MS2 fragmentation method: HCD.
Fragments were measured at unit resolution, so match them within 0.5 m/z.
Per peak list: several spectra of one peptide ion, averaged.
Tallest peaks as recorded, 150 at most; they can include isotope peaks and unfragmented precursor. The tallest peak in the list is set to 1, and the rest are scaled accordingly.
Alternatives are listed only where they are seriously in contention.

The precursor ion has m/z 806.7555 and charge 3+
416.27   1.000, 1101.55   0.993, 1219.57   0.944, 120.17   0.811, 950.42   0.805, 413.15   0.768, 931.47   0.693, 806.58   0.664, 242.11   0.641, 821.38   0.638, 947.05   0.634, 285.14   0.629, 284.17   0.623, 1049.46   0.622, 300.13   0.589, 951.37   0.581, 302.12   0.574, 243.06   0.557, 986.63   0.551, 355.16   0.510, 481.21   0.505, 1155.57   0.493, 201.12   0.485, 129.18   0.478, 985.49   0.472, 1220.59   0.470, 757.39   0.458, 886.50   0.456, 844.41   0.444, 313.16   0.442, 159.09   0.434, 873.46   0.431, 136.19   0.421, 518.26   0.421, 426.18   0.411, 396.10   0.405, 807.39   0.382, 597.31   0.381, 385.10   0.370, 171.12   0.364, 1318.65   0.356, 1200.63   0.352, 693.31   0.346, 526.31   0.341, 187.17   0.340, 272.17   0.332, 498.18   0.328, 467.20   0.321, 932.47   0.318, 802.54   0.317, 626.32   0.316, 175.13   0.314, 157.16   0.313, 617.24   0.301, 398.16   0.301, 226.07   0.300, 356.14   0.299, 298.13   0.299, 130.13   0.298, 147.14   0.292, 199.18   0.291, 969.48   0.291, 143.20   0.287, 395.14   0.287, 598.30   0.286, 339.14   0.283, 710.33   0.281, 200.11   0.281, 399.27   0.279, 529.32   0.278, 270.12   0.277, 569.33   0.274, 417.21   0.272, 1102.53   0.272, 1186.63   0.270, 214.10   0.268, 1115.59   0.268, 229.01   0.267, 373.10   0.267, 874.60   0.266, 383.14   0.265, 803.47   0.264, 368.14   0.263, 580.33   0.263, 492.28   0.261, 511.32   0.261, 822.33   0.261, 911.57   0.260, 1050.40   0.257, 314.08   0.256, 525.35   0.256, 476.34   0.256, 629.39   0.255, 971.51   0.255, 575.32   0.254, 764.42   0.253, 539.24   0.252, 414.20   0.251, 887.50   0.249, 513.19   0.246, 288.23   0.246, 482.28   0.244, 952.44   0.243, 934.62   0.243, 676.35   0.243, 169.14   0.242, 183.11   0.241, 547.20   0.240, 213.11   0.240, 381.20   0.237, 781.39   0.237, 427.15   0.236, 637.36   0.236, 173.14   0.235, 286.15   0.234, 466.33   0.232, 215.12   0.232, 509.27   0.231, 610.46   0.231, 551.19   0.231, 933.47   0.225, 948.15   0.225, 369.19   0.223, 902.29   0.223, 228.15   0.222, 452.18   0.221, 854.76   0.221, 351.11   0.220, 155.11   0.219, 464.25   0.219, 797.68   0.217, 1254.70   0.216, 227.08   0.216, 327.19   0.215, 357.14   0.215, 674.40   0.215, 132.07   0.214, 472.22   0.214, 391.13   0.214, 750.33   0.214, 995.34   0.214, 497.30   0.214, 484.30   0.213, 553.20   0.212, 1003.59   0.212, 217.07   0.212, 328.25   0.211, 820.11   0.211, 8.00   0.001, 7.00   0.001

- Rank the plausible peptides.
  LGNQIAIASTMVGLVEGM[+15.9949]VYAHK, 99%

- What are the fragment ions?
  147.14 = y1 +K, 284.17 = y2 +H, 355.16 = y3 +A, 518.26 = y4 +Y, 617.24 = y5 +V, 821.38 = y7 +GM[+15.9949], 950.42 = y8 +E, 1049.46 = y9 +V, 525.35 = y9^2+, 1219.57 = y11 +GL, 610.46 = y11^2+, 1318.65 = y12 +V, 911.57 = y17^2+, 947.05 = y18^2+ +A, 1003.59 = y19^2+ +I, 171.12 = b2 +LG, 285.14 = b3 +N, 413.15 = b4 +Q, 526.31 = b5 +I, 597.31 = b6 +A, 710.33 = b7 +I, 781.39 = b8 +A, 969.48 = b10 +ST, 395.14 = b4-H2O, 509.27 = b5-NH3, 569.33 = a6, 764.42 = y6 or b8-NH3, 136.19 = imm Y, 414.20 = b4 13C, 822.33 = y7 13C, 951.37 = y8 13C, 1050.40 = y9 13C, 1220.59 = y11 13C

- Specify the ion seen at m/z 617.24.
  Peak at m/z 617.24, assigned y5: the last 5 residues (VYAHK), charge 1+.

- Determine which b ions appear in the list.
  b2, b3, b4, b5, b6, b7, b8 and b10.

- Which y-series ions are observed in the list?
  y1, y2, y3, y4, y5, y7, y8, y9, y11, y12, y17, y18 and y19.